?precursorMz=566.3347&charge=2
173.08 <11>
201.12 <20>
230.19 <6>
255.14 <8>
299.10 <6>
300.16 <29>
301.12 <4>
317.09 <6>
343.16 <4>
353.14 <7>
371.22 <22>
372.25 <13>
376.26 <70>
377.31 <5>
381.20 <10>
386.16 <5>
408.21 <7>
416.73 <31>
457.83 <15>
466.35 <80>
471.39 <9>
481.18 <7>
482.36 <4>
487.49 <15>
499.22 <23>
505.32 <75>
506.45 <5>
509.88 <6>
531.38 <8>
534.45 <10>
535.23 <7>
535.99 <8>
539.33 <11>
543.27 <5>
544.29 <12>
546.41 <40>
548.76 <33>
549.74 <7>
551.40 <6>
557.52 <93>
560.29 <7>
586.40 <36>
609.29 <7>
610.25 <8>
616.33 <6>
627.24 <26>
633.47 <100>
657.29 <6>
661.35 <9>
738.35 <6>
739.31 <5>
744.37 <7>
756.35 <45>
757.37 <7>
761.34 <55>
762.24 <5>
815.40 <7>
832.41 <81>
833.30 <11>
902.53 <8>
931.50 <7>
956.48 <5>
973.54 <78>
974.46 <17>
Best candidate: SLVAQQEK(tmt) (confidence 0.99)
Precursor error: +4.4 ppm
Intensity explained: 67%
Cleavages seen: 6 of 7
Protein: Thiol:disulfide interchange protein DsbA (dsbA, P0AEG5)
Position in protein: 152-159
Residues the ladder does not order: S1-L2
Peak assignments:
- 173.08: a2
- 201.12: b2
- 300.16: b3
- 343.16: a4
- 353.14: b4-H2O
- 371.22: b4
- 376.26: y1
- 377.31: y1 13C
- 381.20: y4(2+)
- 416.73: y5(2+)
- 466.35: y6(2+)
- 481.18: b5-H2O
- 499.22: b5
- 505.32: y2
- 506.45: y2 13C
- 557.52: parent-H2O(2+)
- 609.29: b6-H2O
- 610.25: b6-NH3
- 616.33: y3-NH3
- 627.24: b6
- 633.47: y3
- 738.35: b7-H2O
- 744.37: y4-NH3
- 756.35: b7
- 757.37: b7 13C
- 761.34: y4
- 762.24: y4 13C
- 815.40: y5-NH3
- 832.41: y5
- 833.30: y5 13C
- 931.50: y6

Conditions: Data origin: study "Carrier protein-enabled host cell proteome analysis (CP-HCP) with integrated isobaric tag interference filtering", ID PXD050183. Sample source (organism): Escherichia coli. The sample: strain: DH5-alpha; material: cell lysate digest; medium: LB broth. Enzyme used for proteolysis: trypsin. MS instrument: Orbitrap Fusion | fragmentation: CID. Low-resolution MS/MS; allow 0.5 m/z on fragment masses.